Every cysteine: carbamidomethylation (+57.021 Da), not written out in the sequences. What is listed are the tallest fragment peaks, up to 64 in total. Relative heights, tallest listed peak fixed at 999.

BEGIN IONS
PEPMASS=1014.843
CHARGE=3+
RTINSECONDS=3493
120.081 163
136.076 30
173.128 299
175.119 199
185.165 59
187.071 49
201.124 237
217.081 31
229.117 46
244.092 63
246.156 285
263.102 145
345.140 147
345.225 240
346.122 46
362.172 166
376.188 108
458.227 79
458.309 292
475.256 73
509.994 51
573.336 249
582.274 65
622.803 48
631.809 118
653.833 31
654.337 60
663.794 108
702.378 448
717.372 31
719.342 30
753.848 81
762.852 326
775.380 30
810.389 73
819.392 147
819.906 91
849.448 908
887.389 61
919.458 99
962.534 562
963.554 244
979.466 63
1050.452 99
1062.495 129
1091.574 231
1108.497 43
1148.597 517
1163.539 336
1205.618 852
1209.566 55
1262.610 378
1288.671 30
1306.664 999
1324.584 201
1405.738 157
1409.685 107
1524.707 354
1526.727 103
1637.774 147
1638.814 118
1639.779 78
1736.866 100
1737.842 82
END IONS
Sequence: SISEEGFHYLVFDLVTGGELFEDIVAR, 99%
Calculated monoisotopic mass: 3041.5022 Da; Intensity explained: 86%; Cleavages seen: 20 of 26; Precursor neutral mass: 3041.507 Da; Order taken from the database: S1-I2, S3-H8
Peaks accounted for: 1306.664: y12 | 849.448: y7 | 1205.618: y11 | 962.534: y8 | 1148.597: y10 | 702.378: y6 | 1262.610: b11 | 1524.707: b13 | 1163.539: b10 | 762.852: b13^2+ | 173.128: a2 | 458.309: y4 | 246.156: y2 | 573.336: y5 | 345.225: y3 | 201.124: b2 | 1091.574: y9 | 175.119: y1 | 362.172: internal VFD | 120.081: imm. F | 1405.738: y13 | 1637.774: b14 | 345.140: internal TGGE | 819.392: b14^2+ | 263.102: internal FD | 631.809: b11^2+ | 376.188: internal FDL | 1409.685: b12 | 1736.866: b15 | 1050.452: b9 | 919.458: b16^2+ | 753.848: b13-H2O^2+ | 810.389: b14-H2O^2+ | 475.256: internal LVFD | 582.274: b10^2+ | 244.092: internal GGE | 887.389: b8 | 187.071: internal EG | 622.803: b11-H2O^2+ | 229.117: internal DL | 346.122: internal SEE | 653.833: y12^2+ | 217.081: internal SE | 1288.671: y12-H2O | 136.076: imm. Y

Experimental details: This one is from Homo sapiens. The peptide ions were fragmented by HCD.